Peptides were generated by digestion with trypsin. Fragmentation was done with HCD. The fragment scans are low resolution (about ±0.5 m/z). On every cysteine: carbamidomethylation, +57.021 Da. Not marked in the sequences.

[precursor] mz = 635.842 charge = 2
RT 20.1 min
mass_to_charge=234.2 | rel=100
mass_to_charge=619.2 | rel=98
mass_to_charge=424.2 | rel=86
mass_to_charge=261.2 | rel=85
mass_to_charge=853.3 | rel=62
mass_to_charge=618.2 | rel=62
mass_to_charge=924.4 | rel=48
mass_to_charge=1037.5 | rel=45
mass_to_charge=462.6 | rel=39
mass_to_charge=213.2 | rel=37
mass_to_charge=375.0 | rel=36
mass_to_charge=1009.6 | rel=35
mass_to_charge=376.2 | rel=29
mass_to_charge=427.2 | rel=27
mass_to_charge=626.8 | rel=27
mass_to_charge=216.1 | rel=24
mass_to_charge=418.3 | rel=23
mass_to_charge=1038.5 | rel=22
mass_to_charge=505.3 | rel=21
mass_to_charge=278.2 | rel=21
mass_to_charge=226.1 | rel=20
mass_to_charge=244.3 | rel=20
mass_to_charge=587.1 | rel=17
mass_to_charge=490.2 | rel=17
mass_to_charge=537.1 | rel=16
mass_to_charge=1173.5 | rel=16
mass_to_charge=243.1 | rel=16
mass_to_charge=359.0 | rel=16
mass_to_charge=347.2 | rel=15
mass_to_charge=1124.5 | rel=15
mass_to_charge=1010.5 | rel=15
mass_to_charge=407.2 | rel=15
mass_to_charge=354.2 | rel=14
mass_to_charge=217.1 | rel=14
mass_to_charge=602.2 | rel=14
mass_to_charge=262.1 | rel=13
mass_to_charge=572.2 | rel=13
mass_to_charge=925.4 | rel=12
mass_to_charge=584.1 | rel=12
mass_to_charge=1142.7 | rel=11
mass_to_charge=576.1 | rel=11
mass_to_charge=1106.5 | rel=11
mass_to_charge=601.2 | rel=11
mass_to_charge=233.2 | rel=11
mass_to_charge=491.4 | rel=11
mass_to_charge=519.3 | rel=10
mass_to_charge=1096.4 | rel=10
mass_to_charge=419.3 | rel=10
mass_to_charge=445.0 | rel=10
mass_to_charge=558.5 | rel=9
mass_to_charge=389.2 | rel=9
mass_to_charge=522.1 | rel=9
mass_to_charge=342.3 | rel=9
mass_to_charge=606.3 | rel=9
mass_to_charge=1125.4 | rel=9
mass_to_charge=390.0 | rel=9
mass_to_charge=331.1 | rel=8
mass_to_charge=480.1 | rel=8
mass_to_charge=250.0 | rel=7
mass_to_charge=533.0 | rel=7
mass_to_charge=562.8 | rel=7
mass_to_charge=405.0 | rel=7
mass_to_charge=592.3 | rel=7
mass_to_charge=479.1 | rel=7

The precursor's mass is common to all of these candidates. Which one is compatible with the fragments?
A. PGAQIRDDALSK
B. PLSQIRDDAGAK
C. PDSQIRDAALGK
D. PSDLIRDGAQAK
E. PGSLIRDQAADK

Answer: A
Count the b and y ions that match: 17 for A, 6 for B, 6 for C, 6 for D and 8 for E.

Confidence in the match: almost certain, 99%
Fragment annotation: y2-H2O = 216.1, b3 = 226.1, y2 = 234.2, y3 = 347.2, b4 = 354.2, y4 = 418.3, b8++ = 427.2, b10++ = 519.3, b11++ = 562.8, b6-NH3 = 606.3, precursor-H2O++ = 626.8, b8 = 853.3, b9 = 924.4, b9 isotope = 925.4, b10 = 1037.5, b10 isotope = 1038.5, b11-H2O = 1106.5, b11 = 1124.5, b11 isotope = 1125.4, y11 = 1173.5